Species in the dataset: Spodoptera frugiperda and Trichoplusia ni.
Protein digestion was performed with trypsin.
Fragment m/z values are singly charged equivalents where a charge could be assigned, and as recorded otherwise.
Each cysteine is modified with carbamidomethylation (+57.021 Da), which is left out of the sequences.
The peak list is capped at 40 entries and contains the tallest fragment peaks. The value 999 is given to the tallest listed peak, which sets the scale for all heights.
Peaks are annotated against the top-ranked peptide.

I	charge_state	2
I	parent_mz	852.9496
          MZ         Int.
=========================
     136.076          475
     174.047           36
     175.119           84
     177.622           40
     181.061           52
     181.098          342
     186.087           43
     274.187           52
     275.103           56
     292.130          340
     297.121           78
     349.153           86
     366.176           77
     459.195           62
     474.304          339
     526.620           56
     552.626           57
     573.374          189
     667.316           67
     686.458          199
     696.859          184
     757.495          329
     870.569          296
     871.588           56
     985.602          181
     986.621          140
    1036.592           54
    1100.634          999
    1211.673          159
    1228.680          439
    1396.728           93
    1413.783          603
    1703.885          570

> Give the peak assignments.
175.119  y1 +R
274.187  y2 +V
474.304  y4 +SL
573.374  y5 +V
686.458  y6 +L
757.495  y7 +A
870.569  y8 +I
985.602  y9 +D
1100.634  y10 +N[Deamidated]
1228.680  y11 +Q
1413.783  y13 +GQ
292.130  b2 +YQ
349.153  b3 +G
1211.673  y11-NH3
1396.728  y13-NH3
275.103  b2-NH3
459.195  b4-H2O
186.087  internal QG
136.076  imm(Y)

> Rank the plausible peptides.
* YQGQQN[Deamidated]DIALVSLVR (high, 99%)

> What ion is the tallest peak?
The signal at m/z 1100.634 is annotated y10: the last 10 residues (NDIALVSLVR), charge 1+.

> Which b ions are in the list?
b2 and b3.